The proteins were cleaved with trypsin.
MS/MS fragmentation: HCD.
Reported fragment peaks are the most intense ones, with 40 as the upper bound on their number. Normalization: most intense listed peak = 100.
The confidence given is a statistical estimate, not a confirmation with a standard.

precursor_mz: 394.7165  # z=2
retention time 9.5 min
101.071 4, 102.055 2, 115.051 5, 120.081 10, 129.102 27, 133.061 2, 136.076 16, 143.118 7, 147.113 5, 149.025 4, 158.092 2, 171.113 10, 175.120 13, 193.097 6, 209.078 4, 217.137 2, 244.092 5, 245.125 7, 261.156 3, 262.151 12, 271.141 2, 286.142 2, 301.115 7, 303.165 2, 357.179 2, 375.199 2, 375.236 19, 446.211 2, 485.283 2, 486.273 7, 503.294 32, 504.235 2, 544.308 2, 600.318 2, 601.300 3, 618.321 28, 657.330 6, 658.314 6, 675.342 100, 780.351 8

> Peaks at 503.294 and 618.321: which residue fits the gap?
The step is 115.027; aspartate (D) has residue mass 115.027 and matches it.

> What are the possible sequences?
LGDQISR
Probability correct: 99%
Runners-up: none close

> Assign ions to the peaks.
175.120 is y1, 262.151 is y2, 375.236 is y3, 503.294 is y4, 618.321 is y5, 675.342 is y6, 171.113 is b2, 286.142 is b3, 158.092 is y1-NH3, 245.125 is y2-NH3, 485.283 is y4-H2O, 486.273 is y4-NH3, 601.300 is y5-NH3, 657.330 is y6-H2O, 658.314 is y6-NH3, 143.118 is a2, 244.092 is internal-DQ, 301.115 is internal-GDQ, 357.179 is internal-DQI, 101.071 is imm Q

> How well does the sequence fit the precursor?
The theoretical value, m/z 394.7167, yields a relative error of -0.5 ppm.

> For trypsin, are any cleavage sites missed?
No.

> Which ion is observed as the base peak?
The peak at m/z 675.342 is the ion y6, which here means the last 6 residues (GDQISR), charge 1+.